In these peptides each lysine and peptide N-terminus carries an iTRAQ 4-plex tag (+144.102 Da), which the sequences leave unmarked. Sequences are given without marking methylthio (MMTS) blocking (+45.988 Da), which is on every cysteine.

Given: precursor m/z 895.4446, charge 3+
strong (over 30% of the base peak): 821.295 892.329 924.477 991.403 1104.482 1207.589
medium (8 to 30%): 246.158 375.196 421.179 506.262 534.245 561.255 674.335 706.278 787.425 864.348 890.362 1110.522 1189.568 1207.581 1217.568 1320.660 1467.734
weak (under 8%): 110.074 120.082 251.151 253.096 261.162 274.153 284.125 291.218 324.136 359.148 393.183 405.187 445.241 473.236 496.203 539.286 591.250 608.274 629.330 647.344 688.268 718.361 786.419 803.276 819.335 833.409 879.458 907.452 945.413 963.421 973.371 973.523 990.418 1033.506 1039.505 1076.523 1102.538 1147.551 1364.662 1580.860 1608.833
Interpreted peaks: 892.329 is b7+, 991.403 is b8+, 1207.589 is y11+, 821.295 is b6+, 1104.482 is b9+, 924.477 is y8+, 674.335 is y6+, 706.278 is b5+, 787.425 is y7+, 375.196 is y3+, 246.158 is y2+, 1320.660 is y12+, 1467.734 is y13+, 1217.568 is b10+, 561.255 is y5+, 1110.522 is y10+, 1189.568 is y11-H2O+, 421.179 is internal-PADH, 864.348 is a7+, 647.344 is internal-PADHLI, 120.082 is immonium F, 274.153 is b1+, 1039.505 is y9+, 1580.860 is y14+, 405.187 is b2+, 591.250 is b4+, 907.452 is y8-NH3+, 803.276 is b6-H2O+, 1364.662 is b11+, 110.074 is immonium H, 688.268 is b5-H2O+
Leading candidate: EMEGDDAVLLFLPADHLIADEAR 99%
Chemical formula: C115[13C]3H186N29[15N]O39S
Calculated mass: 2683.3285 Da
Precursor error: -6.2 ppm
Explained intensity: 77%
Backbone bonds with an ion: 19 of 22
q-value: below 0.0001
Taxon: Acidithiobacillus ferrooxidans
Observed mass: 2683.312 Da
Residues whose order the peaks leave open: E3-G4, A19-D20, A22-R23

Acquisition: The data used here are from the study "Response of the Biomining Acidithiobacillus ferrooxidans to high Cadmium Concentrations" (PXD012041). The sample originates from Acidithiobacillus ferrooxidans ATCC 53993. Recorded for this sample: strain: ATCC 53993; material: cells; itraq mix: control (114), adapted to 100 mM CdSO4 (115), 60 min shock in 75 mM CdSO4 (116). Digestion of the proteins employed trypsin. Run on TripleTOF 5600.